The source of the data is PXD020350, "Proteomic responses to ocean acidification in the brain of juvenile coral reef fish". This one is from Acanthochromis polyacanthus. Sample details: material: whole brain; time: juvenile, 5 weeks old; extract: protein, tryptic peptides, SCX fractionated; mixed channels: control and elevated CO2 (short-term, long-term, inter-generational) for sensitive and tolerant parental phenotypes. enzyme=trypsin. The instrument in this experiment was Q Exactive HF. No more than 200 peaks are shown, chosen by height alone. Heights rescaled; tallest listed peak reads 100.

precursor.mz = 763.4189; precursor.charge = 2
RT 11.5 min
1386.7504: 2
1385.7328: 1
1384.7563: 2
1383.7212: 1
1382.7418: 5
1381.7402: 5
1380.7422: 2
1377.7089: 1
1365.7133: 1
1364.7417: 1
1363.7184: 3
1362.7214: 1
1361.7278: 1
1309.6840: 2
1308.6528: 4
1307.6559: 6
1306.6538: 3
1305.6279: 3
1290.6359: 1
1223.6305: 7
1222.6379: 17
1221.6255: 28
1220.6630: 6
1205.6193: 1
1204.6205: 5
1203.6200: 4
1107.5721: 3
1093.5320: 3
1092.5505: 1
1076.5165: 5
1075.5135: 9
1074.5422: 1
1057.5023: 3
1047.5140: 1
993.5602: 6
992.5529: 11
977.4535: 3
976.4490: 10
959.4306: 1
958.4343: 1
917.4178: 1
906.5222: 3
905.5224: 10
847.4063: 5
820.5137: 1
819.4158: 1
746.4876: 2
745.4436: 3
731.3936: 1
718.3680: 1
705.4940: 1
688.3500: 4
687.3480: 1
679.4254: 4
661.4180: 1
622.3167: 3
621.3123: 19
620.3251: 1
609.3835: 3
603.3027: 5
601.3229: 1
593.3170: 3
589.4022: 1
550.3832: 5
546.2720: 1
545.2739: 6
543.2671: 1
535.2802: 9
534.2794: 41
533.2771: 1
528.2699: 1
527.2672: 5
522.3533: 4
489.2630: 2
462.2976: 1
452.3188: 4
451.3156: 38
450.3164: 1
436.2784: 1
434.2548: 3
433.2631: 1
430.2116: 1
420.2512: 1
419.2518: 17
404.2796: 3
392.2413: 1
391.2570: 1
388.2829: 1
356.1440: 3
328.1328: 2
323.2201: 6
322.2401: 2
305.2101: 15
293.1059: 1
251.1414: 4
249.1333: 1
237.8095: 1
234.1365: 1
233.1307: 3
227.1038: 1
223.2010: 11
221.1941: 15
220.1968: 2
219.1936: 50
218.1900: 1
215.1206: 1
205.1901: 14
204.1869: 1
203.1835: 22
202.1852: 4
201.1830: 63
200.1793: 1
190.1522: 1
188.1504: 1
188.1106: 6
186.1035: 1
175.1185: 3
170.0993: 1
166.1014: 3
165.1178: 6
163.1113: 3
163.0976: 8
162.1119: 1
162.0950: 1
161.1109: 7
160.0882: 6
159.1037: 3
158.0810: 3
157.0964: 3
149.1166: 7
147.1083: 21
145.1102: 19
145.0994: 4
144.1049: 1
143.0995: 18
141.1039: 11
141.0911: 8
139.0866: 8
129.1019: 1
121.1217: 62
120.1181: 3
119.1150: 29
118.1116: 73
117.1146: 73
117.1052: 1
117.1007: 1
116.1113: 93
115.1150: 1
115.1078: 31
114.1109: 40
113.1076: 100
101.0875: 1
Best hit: (+304.21)-NDSPEEVK(+304.21)
ID confidence: 99%
Alternative assignments: none
Chemical formula: C51[13C]14H108N16[15N]2O23
Calculated monoisotopic mass: 1524.8245 Da
Share of listed intensity explained: 58%
Neutral mass: 1524.823 Da
Stretches of unproven order: none
Explained peaks:
- y1, 451.3156
- y2, 550.3832
- y3, 679.4254
- y5, 905.5224
- y6, 992.5529
- y7, 1107.5721
- b1, 419.2518
- b2, 534.2794
- b3, 621.3123
- b4, 718.3680
- b5, 847.4063
- b6, 976.4490
- b7, 1075.5135
- y3-H2O, 661.4180
- b3-H2O, 603.3027
- b6-H2O, 958.4343
- b7-H2O, 1057.5023
- a1, 391.2570
- a3, 593.3170
- a5, 819.4158
- a7, 1047.5140
- PEE internal, 356.1440
- intact tag, 305.2101
- reporter ion, 113.1076
- reporter ion, 114.1109
- reporter ion, 115.1078
- reporter ion, 115.1150
- reporter ion, 116.1113
- reporter ion, 117.1052
- reporter ion, 117.1146
- reporter ion, 118.1116
- reporter ion, 119.1150
- reporter ion, 120.1181
- reporter ion, 121.1217
- b1 13C, 420.2512
- y1 13C, 452.3188
- b2 13C, 535.2802
- b3 13C, 622.3167
- y5 13C, 906.5222
- b6-H2O 13C, 959.4306
- b6 13C, 977.4535
- y6 13C, 993.5602
- b7 13C, 1076.5165